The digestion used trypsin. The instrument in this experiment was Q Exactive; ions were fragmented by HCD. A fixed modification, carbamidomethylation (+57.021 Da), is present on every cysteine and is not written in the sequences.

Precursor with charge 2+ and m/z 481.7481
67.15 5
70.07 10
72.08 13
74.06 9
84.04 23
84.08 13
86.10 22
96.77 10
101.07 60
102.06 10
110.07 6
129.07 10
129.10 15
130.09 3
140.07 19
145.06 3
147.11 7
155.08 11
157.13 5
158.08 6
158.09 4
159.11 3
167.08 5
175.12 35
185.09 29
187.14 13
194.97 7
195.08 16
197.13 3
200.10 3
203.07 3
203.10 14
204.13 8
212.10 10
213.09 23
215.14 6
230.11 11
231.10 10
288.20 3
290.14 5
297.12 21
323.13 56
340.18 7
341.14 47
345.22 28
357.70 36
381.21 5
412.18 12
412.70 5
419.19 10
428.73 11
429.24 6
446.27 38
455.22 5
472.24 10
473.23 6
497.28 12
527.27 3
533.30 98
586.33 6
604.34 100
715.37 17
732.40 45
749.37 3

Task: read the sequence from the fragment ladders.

Neutral mass 961.482 Da (precursor m/z 481.7481, 2+).

y ladder as read from the C-terminus, with water plus a proton (19.018) as the base:
y1 175.12: +156.10 = R
y2 288.20: +113.08 = L/I
y3 345.22: +57.02 = G
y4 446.27: +101.05 = T
y5 533.30: +87.03 = S
y6 604.34: +71.04 = A
y7 732.40: +128.06 = Q
From: last y ion; to: whole peptide (MH+); difference: 230.09 = a gap that fits E + T, or M + V (order open)

Result: <gap 230.09>QASTGLR, incomplete where a mass is shown. L = Leu or Ile.

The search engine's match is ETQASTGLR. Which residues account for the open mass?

The gap of 230.09 is ET, calculated 230.090.
Total: 961.483 Da calculated, 961.482 Da from the precursor.

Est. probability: 0.99
Identified fragments: {"74.06": "imm T", "84.04": "imm E-H2O", "86.10": "imm L/I", "101.07": "imm Q", "102.06": "a1", "158.09": "y1-NH3", "175.12": "y1", "200.10": "internal-QA", "203.10": "a2", "212.10": "internal-TQ-H2O", "213.09": "b2-H2O", "230.11": "internal-TQ", "231.10": "b2", "288.20": "y2", "341.14": "b3-H2O", "345.22": "y3", "357.70": "y7-H2O²⁺", "412.18": "b4-H2O", "446.27": "y4", "473.23": "precursor-NH3²⁺", "533.30": "y5", "586.33": "y6-H2O", "604.34": "y6", "715.37": "y7-NH3", "732.40": "y7"}